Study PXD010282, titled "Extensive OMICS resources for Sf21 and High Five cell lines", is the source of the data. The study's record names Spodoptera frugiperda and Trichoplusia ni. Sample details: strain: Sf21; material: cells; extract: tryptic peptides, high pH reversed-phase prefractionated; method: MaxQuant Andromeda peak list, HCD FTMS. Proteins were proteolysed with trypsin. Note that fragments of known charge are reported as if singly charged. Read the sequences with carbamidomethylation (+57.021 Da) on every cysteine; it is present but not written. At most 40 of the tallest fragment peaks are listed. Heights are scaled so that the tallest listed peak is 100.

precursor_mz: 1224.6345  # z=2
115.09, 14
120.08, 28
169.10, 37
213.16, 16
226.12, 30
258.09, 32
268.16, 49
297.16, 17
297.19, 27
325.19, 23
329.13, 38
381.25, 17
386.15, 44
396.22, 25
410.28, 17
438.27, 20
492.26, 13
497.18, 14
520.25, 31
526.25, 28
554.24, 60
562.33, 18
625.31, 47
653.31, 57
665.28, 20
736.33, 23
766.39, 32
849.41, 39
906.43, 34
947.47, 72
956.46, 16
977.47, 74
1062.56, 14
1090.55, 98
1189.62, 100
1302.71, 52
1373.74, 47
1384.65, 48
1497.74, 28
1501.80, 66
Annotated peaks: 562.33 (y5), 947.47 (y9), 169.10 (b2 +AP), 520.25 (b5 +DHV), 736.33 (b7 +SE), 849.41 (b8 +L), 906.43 (b9 +G), 977.47 (b10 +A), 1090.55 (b11 +L), 1189.62 (b12 +V), 1302.71 (b13 +L), 1373.74 (b14 +A), 1501.80 (b15 +Q), 492.26 (a5), 1062.56 (a11), 213.16 (int LV), 226.12 (int QP), 258.09 (int PC), 268.16 (int PAV), 297.16 (int AQP), 325.19 (int GPAV), 329.13 (int PCA), 381.25 (int PAVL), 386.15 (int QPC), 554.24 (int PCAGPA)
Putative peptide: APDHVSELGALVLAQPCAGPAVLY - confident
Calculated monoisotopic mass: 2447.2519 Da; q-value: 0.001